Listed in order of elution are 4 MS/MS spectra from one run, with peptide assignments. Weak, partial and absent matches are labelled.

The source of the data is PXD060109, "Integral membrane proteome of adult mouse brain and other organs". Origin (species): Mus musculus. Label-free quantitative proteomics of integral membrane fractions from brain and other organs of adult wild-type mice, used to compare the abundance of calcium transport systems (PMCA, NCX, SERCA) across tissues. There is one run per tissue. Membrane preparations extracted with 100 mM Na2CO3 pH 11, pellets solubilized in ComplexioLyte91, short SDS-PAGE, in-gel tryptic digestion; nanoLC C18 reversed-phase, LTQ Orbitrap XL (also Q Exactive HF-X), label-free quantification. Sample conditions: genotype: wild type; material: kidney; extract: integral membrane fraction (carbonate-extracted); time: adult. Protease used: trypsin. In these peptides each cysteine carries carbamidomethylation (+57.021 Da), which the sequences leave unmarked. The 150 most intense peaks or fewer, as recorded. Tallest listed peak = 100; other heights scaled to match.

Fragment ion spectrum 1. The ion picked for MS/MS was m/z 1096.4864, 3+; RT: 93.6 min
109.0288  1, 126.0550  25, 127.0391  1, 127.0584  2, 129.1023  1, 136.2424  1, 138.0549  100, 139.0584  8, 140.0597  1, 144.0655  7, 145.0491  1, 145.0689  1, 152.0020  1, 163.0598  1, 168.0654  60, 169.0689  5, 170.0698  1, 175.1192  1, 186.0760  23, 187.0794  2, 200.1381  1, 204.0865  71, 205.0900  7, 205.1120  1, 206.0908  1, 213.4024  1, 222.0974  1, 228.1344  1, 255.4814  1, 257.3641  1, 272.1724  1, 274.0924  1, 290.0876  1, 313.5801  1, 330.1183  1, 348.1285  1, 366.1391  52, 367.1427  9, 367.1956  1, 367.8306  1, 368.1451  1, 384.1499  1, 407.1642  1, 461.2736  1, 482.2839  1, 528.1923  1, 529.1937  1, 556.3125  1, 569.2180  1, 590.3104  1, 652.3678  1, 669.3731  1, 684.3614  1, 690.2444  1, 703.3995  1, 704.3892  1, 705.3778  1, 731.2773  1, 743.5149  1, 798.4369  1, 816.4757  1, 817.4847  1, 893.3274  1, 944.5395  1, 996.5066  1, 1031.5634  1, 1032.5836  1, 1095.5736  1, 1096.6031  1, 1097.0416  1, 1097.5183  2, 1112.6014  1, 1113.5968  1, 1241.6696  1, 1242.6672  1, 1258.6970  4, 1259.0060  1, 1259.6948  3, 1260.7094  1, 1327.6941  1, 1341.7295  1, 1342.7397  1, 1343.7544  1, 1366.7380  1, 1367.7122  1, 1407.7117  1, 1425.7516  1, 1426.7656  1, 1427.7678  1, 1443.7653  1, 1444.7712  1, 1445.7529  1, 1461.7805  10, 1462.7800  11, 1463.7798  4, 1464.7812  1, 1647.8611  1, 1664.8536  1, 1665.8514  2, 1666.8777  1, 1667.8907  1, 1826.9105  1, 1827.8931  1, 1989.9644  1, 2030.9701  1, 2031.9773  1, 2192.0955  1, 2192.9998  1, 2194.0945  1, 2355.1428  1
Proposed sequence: none found
Precursor neutral mass: 3286.437 Da

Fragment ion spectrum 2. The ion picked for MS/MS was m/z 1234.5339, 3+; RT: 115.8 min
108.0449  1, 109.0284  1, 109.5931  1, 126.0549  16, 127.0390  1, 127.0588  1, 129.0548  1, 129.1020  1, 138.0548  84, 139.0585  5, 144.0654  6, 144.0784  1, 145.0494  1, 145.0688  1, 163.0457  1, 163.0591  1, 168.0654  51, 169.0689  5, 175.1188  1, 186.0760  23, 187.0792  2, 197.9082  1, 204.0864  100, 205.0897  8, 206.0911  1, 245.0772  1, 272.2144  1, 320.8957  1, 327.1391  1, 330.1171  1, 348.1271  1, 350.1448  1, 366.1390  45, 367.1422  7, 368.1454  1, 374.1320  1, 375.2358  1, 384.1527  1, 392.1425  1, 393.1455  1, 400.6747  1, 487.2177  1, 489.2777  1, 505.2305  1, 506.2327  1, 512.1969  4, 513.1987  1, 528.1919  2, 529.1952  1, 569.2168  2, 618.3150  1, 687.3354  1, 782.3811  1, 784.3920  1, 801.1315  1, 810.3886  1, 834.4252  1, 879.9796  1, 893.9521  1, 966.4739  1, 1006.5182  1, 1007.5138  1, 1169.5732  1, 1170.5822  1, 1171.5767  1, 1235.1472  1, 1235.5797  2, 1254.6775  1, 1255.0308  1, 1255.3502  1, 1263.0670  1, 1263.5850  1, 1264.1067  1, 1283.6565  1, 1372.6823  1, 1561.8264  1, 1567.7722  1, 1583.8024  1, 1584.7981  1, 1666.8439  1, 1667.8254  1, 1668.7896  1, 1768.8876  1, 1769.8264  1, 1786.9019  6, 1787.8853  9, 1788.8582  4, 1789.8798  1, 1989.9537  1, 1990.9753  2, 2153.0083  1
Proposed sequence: unknown
Precursor neutral mass: 3700.580 Da

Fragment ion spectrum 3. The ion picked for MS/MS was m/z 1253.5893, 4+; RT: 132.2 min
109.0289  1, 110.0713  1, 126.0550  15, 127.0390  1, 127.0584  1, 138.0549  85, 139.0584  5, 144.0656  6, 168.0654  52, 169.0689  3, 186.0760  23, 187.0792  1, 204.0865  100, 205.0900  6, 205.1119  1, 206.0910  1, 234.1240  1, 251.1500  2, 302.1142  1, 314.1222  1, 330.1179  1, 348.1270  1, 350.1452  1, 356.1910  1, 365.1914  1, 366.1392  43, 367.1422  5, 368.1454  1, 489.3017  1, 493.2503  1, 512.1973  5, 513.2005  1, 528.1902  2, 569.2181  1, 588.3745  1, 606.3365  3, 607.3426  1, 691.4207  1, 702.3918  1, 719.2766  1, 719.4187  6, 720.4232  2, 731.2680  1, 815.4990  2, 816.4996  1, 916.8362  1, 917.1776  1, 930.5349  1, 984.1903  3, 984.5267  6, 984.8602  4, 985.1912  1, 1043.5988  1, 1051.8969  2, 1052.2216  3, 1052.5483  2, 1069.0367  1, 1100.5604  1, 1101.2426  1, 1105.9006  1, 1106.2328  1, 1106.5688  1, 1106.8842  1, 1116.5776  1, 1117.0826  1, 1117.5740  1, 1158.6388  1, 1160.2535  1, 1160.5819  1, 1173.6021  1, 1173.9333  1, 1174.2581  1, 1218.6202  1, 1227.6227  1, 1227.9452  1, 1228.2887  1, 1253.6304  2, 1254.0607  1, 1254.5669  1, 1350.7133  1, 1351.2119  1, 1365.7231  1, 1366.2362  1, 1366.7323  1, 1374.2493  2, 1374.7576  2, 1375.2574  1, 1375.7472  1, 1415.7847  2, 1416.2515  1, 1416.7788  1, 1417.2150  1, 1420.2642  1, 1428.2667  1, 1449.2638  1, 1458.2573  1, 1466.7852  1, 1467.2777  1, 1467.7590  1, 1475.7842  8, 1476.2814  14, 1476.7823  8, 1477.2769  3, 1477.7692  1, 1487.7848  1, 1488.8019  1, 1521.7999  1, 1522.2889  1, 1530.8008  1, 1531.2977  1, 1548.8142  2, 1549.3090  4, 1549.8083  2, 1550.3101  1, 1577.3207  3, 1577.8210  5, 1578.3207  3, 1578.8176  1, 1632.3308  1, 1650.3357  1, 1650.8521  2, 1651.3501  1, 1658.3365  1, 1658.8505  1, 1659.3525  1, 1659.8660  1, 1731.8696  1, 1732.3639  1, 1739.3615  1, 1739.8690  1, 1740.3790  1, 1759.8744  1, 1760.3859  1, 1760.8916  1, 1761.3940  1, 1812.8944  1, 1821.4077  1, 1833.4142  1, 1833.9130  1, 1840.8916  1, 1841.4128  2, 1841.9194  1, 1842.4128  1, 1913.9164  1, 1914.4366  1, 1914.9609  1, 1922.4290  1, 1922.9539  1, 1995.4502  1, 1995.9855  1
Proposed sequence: LHNQLLPNTTTVEKDIDQVVTAGLK with an N-glycan of about 2264 Da, composition not settled
Confidence in the match: 90%
Precursor neutral mass: 5010.328 Da
Explained peaks:
489.3017,y5
815.4990,y8
1415.7847,y13
251.1500,b2
493.2503,b4
606.3365,b5
719.4187,b6
691.4207,a6
138.0549,HexNAc fragment oxonium
144.0656,HexNAc fragment oxonium
168.0654,HexNAc-2H2O oxonium
186.0760,HexNAc-H2O oxonium
204.0865,HexNAc oxonium
366.1392,HexHexNAc oxonium
512.1973,HexHexNAcFuc oxonium
528.1902,Hex2HexNAc oxonium
984.1903,Y1^3
1051.8969,Y2^3
1374.2493,Y0^2
1475.7842,Y1^2
1548.8142,Y1+Fuc^2
1577.3207,Y2^2
356.1910,int. NQL
139.0584,HexNAc fragment oxonium 13C
169.0689,HexNAc-2H2O oxonium 13C
187.0792,HexNAc-H2O oxonium 13C
205.0900,HexNAc oxonium 13C
206.0910,HexNAc oxonium 13C2
367.1422,HexHexNAc oxonium 13C
368.1454,HexHexNAc oxonium 13C2
513.2005,HexHexNAcFuc oxonium 13C
607.3426,b5 13C
720.4232,b6 13C
816.4996,y8 13C
984.5267,Y1^3 13C
984.8602,Y1^3 13C2
985.1912,Y1^3 13C3
1374.7576,Y0^2 13C
1375.2574,Y0^2 13C2
1375.7472,Y0^2 13C3
1416.7788,y13 13C
1476.2814,Y1^2 13C
1476.7823,Y1^2 13C2
1477.2769,Y1^2 13C3
1549.3090,Y1+Fuc^2 13C
1549.8083,Y1+Fuc^2 13C2
1550.3101,Y1+Fuc^2 13C3
1577.8210,Y2^2 13C
1578.3207,Y2^2 13C2
1578.8176,Y2^2 13C3

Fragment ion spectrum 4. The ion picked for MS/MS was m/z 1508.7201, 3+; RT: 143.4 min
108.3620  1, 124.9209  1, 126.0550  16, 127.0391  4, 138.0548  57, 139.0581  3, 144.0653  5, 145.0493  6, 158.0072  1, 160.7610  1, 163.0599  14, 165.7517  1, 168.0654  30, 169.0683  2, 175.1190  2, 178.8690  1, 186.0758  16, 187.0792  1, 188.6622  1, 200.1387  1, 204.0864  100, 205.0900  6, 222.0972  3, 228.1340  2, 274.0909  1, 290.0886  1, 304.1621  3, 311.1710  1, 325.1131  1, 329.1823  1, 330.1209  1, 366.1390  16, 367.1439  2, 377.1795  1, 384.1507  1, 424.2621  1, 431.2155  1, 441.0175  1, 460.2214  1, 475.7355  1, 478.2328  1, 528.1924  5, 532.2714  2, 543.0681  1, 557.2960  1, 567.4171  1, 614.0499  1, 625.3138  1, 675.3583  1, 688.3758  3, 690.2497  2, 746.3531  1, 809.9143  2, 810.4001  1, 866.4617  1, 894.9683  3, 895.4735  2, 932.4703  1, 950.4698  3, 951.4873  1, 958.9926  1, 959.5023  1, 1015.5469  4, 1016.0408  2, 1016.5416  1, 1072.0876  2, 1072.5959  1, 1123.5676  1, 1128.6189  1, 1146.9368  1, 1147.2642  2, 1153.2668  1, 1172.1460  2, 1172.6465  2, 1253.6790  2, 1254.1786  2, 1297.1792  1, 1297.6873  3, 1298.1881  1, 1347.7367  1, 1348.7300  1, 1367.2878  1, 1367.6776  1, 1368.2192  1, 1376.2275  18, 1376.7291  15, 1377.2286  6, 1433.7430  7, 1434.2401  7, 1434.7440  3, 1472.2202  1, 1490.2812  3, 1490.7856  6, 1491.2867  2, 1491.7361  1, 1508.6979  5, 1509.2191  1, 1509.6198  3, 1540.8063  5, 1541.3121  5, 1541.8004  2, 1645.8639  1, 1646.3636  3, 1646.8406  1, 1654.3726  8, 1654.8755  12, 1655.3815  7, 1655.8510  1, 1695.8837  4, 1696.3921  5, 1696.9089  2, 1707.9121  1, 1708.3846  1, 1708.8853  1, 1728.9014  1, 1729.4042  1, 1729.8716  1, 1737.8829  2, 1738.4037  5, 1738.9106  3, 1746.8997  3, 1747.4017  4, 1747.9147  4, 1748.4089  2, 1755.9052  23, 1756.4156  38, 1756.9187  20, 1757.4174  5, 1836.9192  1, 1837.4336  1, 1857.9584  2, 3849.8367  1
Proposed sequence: N(HexNAc2Hex5)LTIDGTSYSLILQGLGNVVALDFDRVEER
Confidence in the match: 90%
Modifications: an N-glycan of composition HexNAc2Hex5 on N1
Monoisotopic mass: 4523.1325 Da
Error: +1.3 ppm
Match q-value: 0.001
Precursor neutral mass: 4523.138 Da
Stretches of unproven order: N1-L2, G6-T7, G15-L16, N18-D23, F24-D25, V27-E28
Explained peaks:
175.1190,y1
304.1621,y2
532.2714,y4
688.3758,y5
950.4698,y7
475.7355,y7^2
809.9143,y14^2
894.9683,y16^2
958.9926,y17^2
1015.5469,y18^2
1072.0876,y19^2
1128.6189,y20^2
1172.1460,y21^2
1253.6790,y22^2
1297.1792,y23^2
1376.2275,y25^2
1433.7430,y26^2
1490.2812,y27^2
1540.8063,y28^2
228.1340,b2
1746.8997,b17
932.4703,y7-H2O
311.1710,b3-H2O
1728.9014,b17-H2O
1729.8716,b17-NH3
200.1387,a2
138.0548,HexNAc fragment oxonium
144.0653,HexNAc fragment oxonium
168.0654,HexNAc-2H2O oxonium
186.0758,HexNAc-H2O oxonium
204.0864,HexNAc oxonium
366.1390,HexHexNAc oxonium
528.1924,Hex2HexNAc oxonium
1654.3726,Y0^2
1755.9052,Y1^2
139.0581,HexNAc fragment oxonium 13C
169.0683,HexNAc-2H2O oxonium 13C
187.0792,HexNAc-H2O oxonium 13C
205.0900,HexNAc oxonium 13C
367.1439,HexHexNAc oxonium 13C
895.4735,y16^2 13C
959.5023,y17^2 13C
1016.0408,y18^2 13C
1016.5416,y18^2 13C2
1072.5959,y19^2 13C
1172.6465,y21^2 13C
1254.1786,y22^2 13C
1297.6873,y23^2 13C
1298.1881,y23^2 13C2
1376.7291,y25^2 13C
1377.2286,y25^2 13C2
1434.2401,y26^2 13C
1434.7440,y26^2 13C2
1490.7856,y27^2 13C
1491.2867,y27^2 13C2
1541.3121,y28^2 13C
1654.8755,Y0^2 13C
1655.3815,Y0^2 13C2
1747.9147,b17 13C
1756.4156,Y1^2 13C
1756.9187,Y1^2 13C2
1757.4174,Y1^2 13C3